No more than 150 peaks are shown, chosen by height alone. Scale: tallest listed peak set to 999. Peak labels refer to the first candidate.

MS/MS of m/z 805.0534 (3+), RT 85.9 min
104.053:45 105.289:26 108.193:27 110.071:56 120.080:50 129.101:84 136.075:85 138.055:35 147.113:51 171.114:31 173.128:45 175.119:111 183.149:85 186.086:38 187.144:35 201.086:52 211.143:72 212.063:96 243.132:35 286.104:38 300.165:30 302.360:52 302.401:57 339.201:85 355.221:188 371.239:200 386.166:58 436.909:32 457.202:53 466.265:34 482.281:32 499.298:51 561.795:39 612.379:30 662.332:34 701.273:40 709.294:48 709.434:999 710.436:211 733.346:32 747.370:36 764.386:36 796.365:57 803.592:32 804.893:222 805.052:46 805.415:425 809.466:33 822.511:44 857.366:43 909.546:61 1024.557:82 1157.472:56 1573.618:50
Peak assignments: y1 +R 175.119, y3 +PV 371.239, y4 +Q 499.298, y5 +L 612.379, y6 +P 709.434, y6 2+ 355.221, y7 +I 822.511, y8 +S 909.546, y9 +D 1024.557, b3 +GGA 186.086, b5 +EA 386.166, b6 +A 457.202, b12 857.366, b16 1157.472, b20-H2O 1573.618, precursor 3+ 805.052, internal-IP-CO 183.149, internal-AE 201.086, internal-IP 211.143, internal-PLQ 339.201, imm(M) 104.053, y6 13C 710.436
Rank 1: GGAEAAGSAGGAAGGDMTDSIPLQPVR (prob. 0.99)
Elemental formula: C98H161N31O38S | Theoretical neutral mass: 2412.1340 Da | Precursor neutral mass: 2412.138 Da | Order not shown by the fragments: G1-A3, E4-A5, G7-A12, A13-D16, M17-T18, P25-V26

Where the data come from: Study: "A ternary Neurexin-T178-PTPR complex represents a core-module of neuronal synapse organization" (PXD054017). The study's record names Mus musculus and Rattus norvegicus. The sample: material: brain membrane fraction; treatment: none (input membranes); method: Q Exactive HF-X, HCD top25. The protease here was trypsin. How were the ions fragmented? By HCD.